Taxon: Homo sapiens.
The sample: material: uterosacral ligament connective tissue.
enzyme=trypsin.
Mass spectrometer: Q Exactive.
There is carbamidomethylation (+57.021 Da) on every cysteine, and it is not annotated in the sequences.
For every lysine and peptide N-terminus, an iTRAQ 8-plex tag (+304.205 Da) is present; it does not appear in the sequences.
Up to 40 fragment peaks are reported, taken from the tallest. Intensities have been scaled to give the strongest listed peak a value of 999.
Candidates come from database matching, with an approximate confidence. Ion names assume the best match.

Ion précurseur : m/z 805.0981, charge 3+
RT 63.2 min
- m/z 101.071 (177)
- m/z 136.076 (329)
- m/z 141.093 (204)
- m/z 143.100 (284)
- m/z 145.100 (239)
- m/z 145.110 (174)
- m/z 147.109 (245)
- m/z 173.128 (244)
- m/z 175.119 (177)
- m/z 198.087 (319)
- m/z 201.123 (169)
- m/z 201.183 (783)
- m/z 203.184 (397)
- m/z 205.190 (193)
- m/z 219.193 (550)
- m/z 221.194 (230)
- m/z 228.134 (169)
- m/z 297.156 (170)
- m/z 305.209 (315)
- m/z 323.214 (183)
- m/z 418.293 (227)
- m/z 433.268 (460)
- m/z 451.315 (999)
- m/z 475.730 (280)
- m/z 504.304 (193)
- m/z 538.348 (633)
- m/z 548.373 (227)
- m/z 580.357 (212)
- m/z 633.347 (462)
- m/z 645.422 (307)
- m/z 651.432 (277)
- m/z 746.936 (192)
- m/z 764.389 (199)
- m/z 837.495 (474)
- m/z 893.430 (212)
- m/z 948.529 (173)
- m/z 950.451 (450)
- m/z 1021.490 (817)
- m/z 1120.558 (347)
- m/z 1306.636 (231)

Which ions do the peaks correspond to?
451.315 y(1) +K | 538.348 y(2) +S | 651.432 y(3) +L | 837.495 y(5) +GE | 433.268 b(1) +Q | 504.304 b(2) +A | 633.347 b(3) +E | 764.389 b(4) +M | 893.430 b(5) +E | 950.451 b(6) +G | 1021.490 b(7) +A | 1120.558 b(8) +V | 948.529 y(6)-NH3 | 173.128 internal SI-CO | 201.123 internal SI | 228.134 internal VQ | 101.071 imm(Q) | 305.209 whole tag

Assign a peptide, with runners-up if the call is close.
QAEMEGAVQSIQGELSK 0.99

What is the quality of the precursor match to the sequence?
The calculated value is m/z 805.0999, and the resulting error is -2.3 ppm.